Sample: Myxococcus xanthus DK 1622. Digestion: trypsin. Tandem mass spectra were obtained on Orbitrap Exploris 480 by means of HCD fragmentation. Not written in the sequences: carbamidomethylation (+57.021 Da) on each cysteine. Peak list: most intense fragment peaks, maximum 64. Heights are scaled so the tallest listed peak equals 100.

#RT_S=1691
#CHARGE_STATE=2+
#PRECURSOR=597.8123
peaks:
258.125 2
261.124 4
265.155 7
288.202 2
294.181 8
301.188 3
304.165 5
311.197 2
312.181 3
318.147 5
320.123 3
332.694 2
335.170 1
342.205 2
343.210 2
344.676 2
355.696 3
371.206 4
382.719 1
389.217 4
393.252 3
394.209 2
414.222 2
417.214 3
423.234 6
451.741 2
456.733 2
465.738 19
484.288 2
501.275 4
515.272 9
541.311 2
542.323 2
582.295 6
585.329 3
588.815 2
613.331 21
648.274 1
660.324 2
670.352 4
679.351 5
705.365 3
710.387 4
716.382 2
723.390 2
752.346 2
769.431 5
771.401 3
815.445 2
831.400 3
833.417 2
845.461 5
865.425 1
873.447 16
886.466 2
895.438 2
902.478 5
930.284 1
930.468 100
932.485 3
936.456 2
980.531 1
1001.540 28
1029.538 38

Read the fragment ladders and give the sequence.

Precursor record: m/z 597.8123 | charge 2+ | neutral mass 1193.610 Da.

b ladder as read from the N-terminus, with a proton (1.007) as the base:
b? 371.206: +370.199 = a gap, not read here
b? 484.288: +113.082 = L/I
b? 613.331: +129.043 = E
b? 710.387: +97.056 = P
b? 873.447: +163.060 = Y
b? 930.468: +57.021 = G
b? 1029.538: +99.070 = V
Remaining mass between the last b ion and MH+ - H2O: 147.07 = F

These steps get as far as <gap 370.199>LEPYGVF, leaving the gaps open. Each L may be isoleucine.

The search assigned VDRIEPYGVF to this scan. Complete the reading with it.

VDR weighs 370.196, for the gap of 370.199.
Peptide mass: 1193.608 Da (calculated).

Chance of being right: 99%
Assignments:
m/z 261.124: int. PY
m/z 265.155: y2
m/z 304.165: y3-18
m/z 318.147: int. PYG
m/z 343.210: a3
m/z 355.696: b6^2
m/z 371.206: b3
m/z 417.214: int. PYGV
m/z 456.733: b8-18^2
m/z 465.738: b8^2
m/z 484.288: b4
m/z 515.272: b9^2
m/z 582.295: y5
m/z 613.331: b5
m/z 710.387: b6
m/z 873.447: b7
m/z 902.478: a8
m/z 930.468: b8
m/z 1001.540: a9
m/z 1029.538: b9